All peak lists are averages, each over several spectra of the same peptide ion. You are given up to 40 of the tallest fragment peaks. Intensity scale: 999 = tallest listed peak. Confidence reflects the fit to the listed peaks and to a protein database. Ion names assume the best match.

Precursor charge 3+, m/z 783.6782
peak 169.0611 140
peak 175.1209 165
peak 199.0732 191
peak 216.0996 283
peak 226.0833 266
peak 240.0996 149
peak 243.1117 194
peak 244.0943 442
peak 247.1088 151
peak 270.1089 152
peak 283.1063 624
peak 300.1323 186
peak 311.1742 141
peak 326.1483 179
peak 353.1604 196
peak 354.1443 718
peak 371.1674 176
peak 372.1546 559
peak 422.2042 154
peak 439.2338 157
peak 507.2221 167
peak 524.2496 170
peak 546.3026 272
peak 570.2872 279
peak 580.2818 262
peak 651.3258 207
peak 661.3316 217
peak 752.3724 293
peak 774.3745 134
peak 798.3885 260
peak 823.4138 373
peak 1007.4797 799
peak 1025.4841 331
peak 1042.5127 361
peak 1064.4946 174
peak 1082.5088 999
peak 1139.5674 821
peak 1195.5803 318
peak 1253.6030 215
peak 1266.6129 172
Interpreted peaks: 175.12 -> y1, 216.10 -> a2, 226.08 -> b2-H2O, 244.09 -> b2, 354.14 -> b3-H2O, 372.15 -> b3, 546.30 -> y6, 570.29 -> y11++, 661.33 -> y7, 798.39 -> y8, 1025.48 -> y10-NH3, 1042.51 -> y10, 1139.57 -> y11
Proposed peptide: NEQYDATLC[Carbamidomethyl]N[Deamidated]PPFHDSAAAAR, probability 90%
Formula: C99H145N29O36S | Intensity explained: 41% | Source protein: Ribosomal RNA large subunit methyltransferase F (rlmF, P75782) | Protein positions: 176-196 | Protein's organism: Escherichia coli | Order taken from the database: N1-E2, Y4-N10, P12-F13, S16-A20

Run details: Sample origin: Escherichia coli. For these spectra the fragmentation method was HCD.